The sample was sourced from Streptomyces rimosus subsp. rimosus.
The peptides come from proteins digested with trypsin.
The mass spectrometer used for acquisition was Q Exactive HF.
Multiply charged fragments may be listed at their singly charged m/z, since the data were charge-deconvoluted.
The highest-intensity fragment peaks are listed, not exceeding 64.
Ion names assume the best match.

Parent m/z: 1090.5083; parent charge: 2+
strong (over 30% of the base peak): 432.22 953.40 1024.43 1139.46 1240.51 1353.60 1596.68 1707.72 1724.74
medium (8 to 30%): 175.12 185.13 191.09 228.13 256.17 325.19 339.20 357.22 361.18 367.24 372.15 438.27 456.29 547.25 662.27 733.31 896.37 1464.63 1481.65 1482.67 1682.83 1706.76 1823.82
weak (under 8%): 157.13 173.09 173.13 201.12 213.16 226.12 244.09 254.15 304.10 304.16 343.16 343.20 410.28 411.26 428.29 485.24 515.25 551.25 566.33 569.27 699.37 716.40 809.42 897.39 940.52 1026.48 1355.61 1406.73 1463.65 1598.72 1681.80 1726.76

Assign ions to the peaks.
y12 at 1240.51, y10 at 1024.43, y15 at 1596.68, y9 at 953.40, y13 at 1353.60, y4 at 432.22, y11 at 1139.46, y16 at 1724.74, y16-NH3 at 1707.72, y5 at 547.25, b4-H2O at 339.20, y7 at 733.31, b5-H2O at 438.27, y1 at 175.12, y14-NH3 at 1464.63, b2 at 185.13, y17 at 1823.82, y14 at 1481.65, b3 at 256.17, int(QLT-H2O) at 325.19, b4 at 357.22, y8 at 896.37, y6 at 662.27, y3 at 361.18, int(VQ) at 228.13, int(QDQ) at 372.15, b5 at 456.29, int(QD) at 244.09, int(QLT) at 343.20, a5 at 428.29, int(AT) at 173.09, b6-H2O at 566.33, int(TV-CO) at 173.13, b7 at 699.37, int(TV) at 201.12, int(QDQL) at 485.24, a2 at 157.13, b8-H2O at 809.42, y14-H2O at 1463.65, b9 at 940.52, int(VQD) at 343.16, y2 at 304.16

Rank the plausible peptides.
LAATVQDQLTDAGYADDAGER - 0.99

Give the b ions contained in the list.
b2, b3, b4, b5, b7 and b9.

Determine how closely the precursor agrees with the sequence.
The error is -0.4 ppm relative to the theoretical m/z of 1090.5087.